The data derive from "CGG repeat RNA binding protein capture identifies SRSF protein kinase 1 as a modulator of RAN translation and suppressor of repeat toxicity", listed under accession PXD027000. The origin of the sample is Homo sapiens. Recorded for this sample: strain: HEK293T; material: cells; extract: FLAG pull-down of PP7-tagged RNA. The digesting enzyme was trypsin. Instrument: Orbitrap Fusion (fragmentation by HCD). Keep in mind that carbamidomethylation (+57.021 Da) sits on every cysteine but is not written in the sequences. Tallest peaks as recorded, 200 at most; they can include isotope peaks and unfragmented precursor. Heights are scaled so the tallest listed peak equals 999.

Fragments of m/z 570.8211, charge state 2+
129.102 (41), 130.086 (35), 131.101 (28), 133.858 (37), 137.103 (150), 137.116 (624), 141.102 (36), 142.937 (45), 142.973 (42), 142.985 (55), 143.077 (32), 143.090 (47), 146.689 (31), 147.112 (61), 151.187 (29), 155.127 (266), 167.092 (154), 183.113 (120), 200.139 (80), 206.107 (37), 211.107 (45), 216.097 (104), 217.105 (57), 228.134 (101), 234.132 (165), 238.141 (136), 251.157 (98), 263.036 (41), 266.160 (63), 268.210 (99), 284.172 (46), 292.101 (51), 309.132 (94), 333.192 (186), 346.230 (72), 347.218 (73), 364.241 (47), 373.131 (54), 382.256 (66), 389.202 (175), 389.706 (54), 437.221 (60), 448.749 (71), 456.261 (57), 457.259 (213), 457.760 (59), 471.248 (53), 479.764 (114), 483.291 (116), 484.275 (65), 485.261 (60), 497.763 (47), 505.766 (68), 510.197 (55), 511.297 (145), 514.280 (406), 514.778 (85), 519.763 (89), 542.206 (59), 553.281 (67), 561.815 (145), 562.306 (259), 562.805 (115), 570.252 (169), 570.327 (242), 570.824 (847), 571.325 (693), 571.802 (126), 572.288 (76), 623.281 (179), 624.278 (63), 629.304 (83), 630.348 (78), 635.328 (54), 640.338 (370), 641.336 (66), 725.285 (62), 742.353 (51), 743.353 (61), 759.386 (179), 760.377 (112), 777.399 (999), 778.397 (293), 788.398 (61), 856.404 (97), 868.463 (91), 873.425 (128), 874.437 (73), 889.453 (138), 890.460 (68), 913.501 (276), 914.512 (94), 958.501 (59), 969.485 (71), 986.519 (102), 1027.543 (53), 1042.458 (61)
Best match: LNK[Label:13C(6)15N(2)]HEENLK[Label:13C(6)15N(2)] (high, 99%)
Formula: C36[13C]12H81N11[15N]4O16 | Matched intensity: 66% | Bond coverage: 8 of 8 | Protein match: Large ribosomal subunit protein uL29 (RPL35, P42766) | Position in protein: 95-103 | Order not shown by the fragments: none
Ion assignments: y1-H2O+ 137.116; y1+ 155.127; a2+ 200.139; b2-NH3+ 211.107; b2+ 228.134; b4++ 251.157; y2+ 268.210; b3-H2O+ 346.230; b3-NH3+ 347.218; b3+ 364.241; y3+ 382.256; y6++ 389.202; y6++ isotope 389.706; b7++ 437.221; y7-NH3++ 448.749; y7++ 457.259; y7++ isotope 457.760; b4-H2O+ 483.291; b4-NH3+ 484.275; y8-NH3++ 505.766; HEEN internal 510.197; y4+ 511.297; y8++ 514.280; y8++ isotope 514.778; parent-H2O++ 561.815; parent-NH3++ 562.306; parent-NH3++ isotope 562.805; parent++ 570.824; parent++ isotope 571.325; b5+ 630.348; y5+ 640.338; y5+ isotope 641.336; b6-NH3+ 742.353; b6+ 759.386; y6-NH3+ 760.377; y6+ 777.399; y6+ isotope 778.397; b7-NH3+ 856.404; b7+ 873.425; y7+ 913.501; y7+ isotope 914.512; b8-NH3+ 969.485; b8+ 986.519; y8+ 1027.543